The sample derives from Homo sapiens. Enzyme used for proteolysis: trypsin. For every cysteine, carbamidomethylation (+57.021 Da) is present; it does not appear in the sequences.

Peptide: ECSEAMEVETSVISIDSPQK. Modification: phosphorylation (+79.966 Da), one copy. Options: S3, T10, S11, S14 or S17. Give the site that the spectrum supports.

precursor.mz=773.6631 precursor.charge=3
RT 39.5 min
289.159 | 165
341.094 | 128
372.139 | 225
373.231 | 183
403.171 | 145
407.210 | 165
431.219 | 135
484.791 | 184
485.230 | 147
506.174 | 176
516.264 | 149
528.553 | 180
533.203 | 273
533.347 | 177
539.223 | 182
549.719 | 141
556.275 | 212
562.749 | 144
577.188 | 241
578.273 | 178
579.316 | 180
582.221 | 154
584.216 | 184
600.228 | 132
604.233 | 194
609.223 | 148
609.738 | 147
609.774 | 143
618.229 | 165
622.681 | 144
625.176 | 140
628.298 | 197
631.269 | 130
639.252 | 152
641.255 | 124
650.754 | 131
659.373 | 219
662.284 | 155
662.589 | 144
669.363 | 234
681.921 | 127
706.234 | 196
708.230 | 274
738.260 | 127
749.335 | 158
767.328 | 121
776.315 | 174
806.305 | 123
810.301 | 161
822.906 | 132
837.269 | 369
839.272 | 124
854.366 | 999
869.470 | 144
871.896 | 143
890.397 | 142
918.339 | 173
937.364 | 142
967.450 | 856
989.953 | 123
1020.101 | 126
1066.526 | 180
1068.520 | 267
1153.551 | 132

A fit to y_4 at 539.223 and y_6 at 767.328 is obtained with S17 and not with S14. Ion evidence (y_4 at 539.223, y_7 at 854.366 and y_8 at 967.450) fits S17, not S11. Ion(s) y_4 at 539.223, y_7 at 854.366 and y_8 at 967.450: match for S17, no match for T10. The peptide is ECSEAMEVETSVISIDS[+79.9663]PQK, with the modification on S17.

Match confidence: 0.99
Interpreted peaks: 539.223 -> y_4, 556.275 -> y_5-H3PO4, 577.188 -> b_5, 669.363 -> y_6-H3PO4, 708.230 -> b_6, 767.328 -> y_6, 822.906 -> y_15-H3PO4 2+, 837.269 -> b_7, 854.366 -> y_7, 869.470 -> y_8-H3PO4, 871.896 -> y_15 2+, 918.339 -> b_8-H2O, 967.450 -> y_8, 1066.526 -> y_9, 1153.551 -> y_10